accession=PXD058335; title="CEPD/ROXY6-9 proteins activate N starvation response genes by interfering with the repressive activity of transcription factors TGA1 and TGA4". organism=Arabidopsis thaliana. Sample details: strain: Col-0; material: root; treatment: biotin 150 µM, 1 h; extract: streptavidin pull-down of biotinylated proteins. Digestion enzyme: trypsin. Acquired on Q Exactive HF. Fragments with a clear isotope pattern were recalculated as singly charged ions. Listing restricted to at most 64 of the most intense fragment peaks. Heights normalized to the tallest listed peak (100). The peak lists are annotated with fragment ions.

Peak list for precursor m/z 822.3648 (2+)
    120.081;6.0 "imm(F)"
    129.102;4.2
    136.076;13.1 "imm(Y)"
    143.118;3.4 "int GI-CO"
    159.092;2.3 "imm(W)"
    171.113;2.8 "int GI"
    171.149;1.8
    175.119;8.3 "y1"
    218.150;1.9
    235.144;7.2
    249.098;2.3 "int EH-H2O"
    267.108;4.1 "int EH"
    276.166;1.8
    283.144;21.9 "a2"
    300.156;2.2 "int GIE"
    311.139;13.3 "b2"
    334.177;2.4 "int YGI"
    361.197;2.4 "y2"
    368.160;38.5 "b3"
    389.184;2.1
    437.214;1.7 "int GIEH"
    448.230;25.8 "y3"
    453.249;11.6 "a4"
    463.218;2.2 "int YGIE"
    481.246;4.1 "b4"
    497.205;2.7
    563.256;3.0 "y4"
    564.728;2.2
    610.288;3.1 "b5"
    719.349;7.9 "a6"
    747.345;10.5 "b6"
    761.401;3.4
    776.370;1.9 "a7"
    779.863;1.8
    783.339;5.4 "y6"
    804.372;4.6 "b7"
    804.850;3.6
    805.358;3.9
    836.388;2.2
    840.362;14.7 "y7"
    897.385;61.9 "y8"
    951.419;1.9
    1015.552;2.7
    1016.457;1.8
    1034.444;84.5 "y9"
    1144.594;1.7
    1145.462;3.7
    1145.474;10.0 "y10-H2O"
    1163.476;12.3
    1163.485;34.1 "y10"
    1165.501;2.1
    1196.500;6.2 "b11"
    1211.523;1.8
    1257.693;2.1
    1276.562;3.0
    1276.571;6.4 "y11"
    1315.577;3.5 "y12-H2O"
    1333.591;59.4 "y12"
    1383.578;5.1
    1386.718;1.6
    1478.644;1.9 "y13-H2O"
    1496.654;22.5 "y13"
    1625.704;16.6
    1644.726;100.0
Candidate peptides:
#1 FYGIEHGGGYDSWR (99%)
Intensity explained: 72% | Bonds covered: 12 of 13 | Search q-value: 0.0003 | Precursor neutral mass: 1642.715 Da